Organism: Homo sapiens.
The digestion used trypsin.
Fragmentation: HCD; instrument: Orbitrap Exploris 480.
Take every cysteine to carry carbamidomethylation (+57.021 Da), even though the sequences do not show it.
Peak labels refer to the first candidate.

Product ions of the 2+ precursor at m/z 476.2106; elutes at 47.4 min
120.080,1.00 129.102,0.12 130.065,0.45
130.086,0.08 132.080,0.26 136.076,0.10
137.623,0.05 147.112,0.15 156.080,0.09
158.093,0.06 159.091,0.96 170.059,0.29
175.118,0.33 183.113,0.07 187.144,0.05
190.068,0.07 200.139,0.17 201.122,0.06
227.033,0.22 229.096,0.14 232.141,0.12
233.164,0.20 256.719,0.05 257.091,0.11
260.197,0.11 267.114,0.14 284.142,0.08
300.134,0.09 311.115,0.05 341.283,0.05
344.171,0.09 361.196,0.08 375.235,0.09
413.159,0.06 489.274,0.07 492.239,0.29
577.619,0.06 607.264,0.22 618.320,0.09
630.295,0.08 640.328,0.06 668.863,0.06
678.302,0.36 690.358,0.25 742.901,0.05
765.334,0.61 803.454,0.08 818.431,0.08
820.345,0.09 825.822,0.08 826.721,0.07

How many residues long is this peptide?
7 amino acid residues.

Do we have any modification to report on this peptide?
No modification to report.

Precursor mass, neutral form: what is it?
950.407 Da, where the mass equals 2 times (m/z − 1.00728).

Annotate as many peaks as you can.
175.118 -> y1; 361.196 -> y2; 492.239 -> y3; 607.264 -> y4; 678.302 -> y5; 765.334 -> y6; 158.093 -> y1-NH3; 344.171 -> y2-NH3; 159.091 -> Imm-W

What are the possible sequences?
WSADMWR
Est. probability: 99%

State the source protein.
N-terminal kinase-like protein (SCYL1, Q96KG9), residues 201 to 207.